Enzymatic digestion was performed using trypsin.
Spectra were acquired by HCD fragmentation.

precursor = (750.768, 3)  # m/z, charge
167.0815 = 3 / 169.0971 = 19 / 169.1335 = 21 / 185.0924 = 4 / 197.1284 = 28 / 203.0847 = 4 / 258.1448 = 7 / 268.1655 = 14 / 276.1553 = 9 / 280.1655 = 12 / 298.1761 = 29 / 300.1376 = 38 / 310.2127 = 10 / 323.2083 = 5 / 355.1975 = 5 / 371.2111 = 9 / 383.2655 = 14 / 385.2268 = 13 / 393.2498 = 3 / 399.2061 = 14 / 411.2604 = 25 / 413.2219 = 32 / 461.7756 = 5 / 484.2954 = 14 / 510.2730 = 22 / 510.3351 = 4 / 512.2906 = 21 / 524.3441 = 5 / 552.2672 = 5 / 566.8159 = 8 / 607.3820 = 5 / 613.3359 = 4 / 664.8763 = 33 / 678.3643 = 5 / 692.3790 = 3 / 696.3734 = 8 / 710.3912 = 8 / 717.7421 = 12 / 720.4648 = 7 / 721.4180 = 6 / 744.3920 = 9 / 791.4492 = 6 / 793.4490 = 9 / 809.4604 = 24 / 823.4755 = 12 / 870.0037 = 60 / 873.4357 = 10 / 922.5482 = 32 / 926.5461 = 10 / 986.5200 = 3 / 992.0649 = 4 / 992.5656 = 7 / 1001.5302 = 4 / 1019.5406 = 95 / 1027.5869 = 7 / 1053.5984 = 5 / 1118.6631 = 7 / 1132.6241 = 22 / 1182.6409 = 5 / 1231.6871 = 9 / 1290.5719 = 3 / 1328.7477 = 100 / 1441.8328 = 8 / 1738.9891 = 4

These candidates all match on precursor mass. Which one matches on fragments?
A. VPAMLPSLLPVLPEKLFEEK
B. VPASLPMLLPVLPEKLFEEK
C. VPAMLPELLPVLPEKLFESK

A: VPAMLPSLLPVLPEKLFEEK.

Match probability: 98%
Fragment ions: y2 +EK at 276.16, y4 +FE at 552.27, y6 +KL at 793.45, y8 +PE at 1019.54, y8(2+) at 510.27, y9 +L at 1132.62, y9(2+) at 566.82, y10 +V at 1231.69, y11 +P at 1328.75, y11(2+) at 664.88, y12 +L at 1441.83, y12(2+) at 721.42, y15 +PSL at 1738.99, y15(2+) at 870.00, y16(2+) +L at 926.55, y17(2+) +M at 992.06, y18(2+) +A at 1027.59, y19(3+) +P at 717.74, b2 +VP at 197.13, b3 +A at 268.17, b4 +M at 399.21, b5 +L at 512.29, b7 +PS at 696.37, b8 +L at 809.46, b9 +L at 922.55, b11 +PV at 1118.66, y2-18 at 258.14, y8-18 at 1001.53, b7-18 at 678.36, b8-18 at 791.45, a2 at 169.13, a4 at 371.21, a5 at 484.30, internal PS-18 at 167.08, internal PA at 169.10, internal PS at 185.09, internal AM at 203.08, internal LPS-18 at 280.17, internal LPS at 298.18, internal PAM at 300.14, internal LPV at 310.21, internal PEK at 355.20, internal LPSL at 411.26, internal PAML at 413.22, internal PSLLPV at 607.38, internal PEKLFE at 744.39, y17(2+) isotope at 992.57